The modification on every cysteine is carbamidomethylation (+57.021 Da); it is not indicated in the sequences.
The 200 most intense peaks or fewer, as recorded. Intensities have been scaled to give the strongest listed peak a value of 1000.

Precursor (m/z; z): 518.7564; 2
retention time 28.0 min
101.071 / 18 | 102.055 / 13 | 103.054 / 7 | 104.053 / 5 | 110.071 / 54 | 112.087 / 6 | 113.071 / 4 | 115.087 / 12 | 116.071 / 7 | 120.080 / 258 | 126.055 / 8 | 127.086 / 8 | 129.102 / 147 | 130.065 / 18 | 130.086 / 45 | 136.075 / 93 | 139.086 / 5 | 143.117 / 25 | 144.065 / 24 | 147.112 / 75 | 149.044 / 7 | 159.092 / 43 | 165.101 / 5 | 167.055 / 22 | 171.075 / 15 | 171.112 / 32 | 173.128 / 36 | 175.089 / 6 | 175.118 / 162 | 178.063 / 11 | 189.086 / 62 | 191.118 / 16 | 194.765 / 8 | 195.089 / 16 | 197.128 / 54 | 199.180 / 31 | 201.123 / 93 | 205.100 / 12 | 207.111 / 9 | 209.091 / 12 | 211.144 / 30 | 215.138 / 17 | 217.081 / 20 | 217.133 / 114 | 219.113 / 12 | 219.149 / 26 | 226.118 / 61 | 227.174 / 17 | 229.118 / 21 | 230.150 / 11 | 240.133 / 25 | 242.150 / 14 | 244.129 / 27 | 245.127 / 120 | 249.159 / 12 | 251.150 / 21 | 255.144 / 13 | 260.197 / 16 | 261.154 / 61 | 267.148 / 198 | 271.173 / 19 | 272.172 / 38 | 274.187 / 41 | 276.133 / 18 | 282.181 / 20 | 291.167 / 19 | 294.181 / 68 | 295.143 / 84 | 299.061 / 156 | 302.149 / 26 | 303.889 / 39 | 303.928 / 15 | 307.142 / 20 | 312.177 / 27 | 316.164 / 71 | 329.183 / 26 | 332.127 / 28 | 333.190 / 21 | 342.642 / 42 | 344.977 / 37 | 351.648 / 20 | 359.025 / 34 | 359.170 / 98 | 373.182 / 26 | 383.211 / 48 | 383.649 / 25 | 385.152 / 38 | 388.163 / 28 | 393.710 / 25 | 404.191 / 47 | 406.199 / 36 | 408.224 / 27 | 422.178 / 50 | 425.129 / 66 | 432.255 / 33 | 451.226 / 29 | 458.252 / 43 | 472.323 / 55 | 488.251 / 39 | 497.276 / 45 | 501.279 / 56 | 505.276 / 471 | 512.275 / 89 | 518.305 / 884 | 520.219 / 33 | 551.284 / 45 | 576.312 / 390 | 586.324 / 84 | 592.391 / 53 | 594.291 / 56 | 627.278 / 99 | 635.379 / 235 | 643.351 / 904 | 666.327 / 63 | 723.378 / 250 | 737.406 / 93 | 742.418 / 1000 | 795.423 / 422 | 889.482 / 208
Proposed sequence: DTPFAPFNK (confidence 99%)
Modified residues: none
Elemental formula: C49H69N11O14
Calculated mass: 1035.5025 Da
Explained intensity: 22%
Protein match: Eukaryotic translation initiation factor 3 subunit 7 (PPAR00522_LOCUS16816, A0A7S0YMD9)
Residues: 28-36
Residues whose order the peaks leave open: D1-T2
Peak assignments: 147.112: y1, 261.154: y2, 408.224: y3, 505.276: y4, 576.312: y5, 723.378: y6, 217.081: b2, 129.102: y1-H2O, 130.086: y1-NH3, 244.129: y2-NH3, 488.251: y4-NH3, 189.086: a2, 316.164: int PFA, 359.170: int PFN, 120.080: imm(F)

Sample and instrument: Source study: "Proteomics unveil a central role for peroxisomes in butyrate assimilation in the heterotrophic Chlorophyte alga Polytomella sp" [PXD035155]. organism=Polytomella sp. SAG 198.80. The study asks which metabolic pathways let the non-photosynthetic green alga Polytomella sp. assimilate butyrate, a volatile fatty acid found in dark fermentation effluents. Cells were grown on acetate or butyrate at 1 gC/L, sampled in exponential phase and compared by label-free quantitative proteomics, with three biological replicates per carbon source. Recorded for this sample: strain: SAG 198.80; material: cells; medium: HBP medium with butyrate (1 gC/L); time: exponential growth phase. Protease used: trypsin. Instrument | Q Exactive HF.